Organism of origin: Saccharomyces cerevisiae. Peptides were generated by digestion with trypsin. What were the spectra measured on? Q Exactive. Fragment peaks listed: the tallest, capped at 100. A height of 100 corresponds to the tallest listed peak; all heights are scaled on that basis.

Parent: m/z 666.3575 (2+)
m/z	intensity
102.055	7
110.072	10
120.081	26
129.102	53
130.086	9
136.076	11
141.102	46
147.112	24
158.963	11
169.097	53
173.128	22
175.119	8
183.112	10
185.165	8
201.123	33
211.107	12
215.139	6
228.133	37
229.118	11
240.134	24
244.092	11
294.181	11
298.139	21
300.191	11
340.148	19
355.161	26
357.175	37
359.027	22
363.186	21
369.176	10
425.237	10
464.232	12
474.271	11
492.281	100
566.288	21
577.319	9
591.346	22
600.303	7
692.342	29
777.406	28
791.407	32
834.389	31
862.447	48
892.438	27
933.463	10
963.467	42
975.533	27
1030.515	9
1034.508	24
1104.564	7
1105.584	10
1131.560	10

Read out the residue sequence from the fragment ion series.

From precursor m/z 666.3575 and charge 2+, the neutral mass comes to 1330.700 Da.

y ladder (C-terminus first), start = water + proton (19.018):
y1 147.112: +128.094 = K
y3 363.186: +216.074 = a gap, perhaps D + T, or E + S
y4 464.232: +101.046 = T
y5 577.319: +113.087 = L/I
y6 692.342: +115.023 = D
y7 791.407: +99.065 = V
y8 862.447: +71.040 = A
y9 975.533: +113.086 = L/I
y10 1104.564: +129.031 = E
The whole peptide (MH+) lies 227.14 above the last y ion, matching a gap, perhaps A + R, or K + V, or L/I + N, or Q + V

Reading from the N-terminal end, the b series starts at a proton (1.007):
b2 228.133: +227.126 = a gap, perhaps A + R, or L/I + N, or Q + V
b3 357.175: +129.042 = E

What the steps support is {227.126}ELAVDLT{216.074}K; they leave the rest open. Any L could be I.

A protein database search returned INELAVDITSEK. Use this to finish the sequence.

- IN: calculated 227.127, observed 227.126
- SE: calculated 216.075, observed 216.074
Whole peptide: calculated 1330.698 Da, measured 1330.700.

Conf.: very strong
What each peak is: 147.11 = y1, 363.19 = y3, 464.23 = y4, 577.32 = y5, 692.34 = y6, 791.41 = y7, 862.45 = y8, 975.53 = y9, 1104.56 = y10, 228.13 = b2, 357.18 = b3, 129.10 = y1-H2O, 130.09 = y1-NH3, 211.11 = b2-NH3, 340.15 = b3-NH3, 102.06 = imm(E)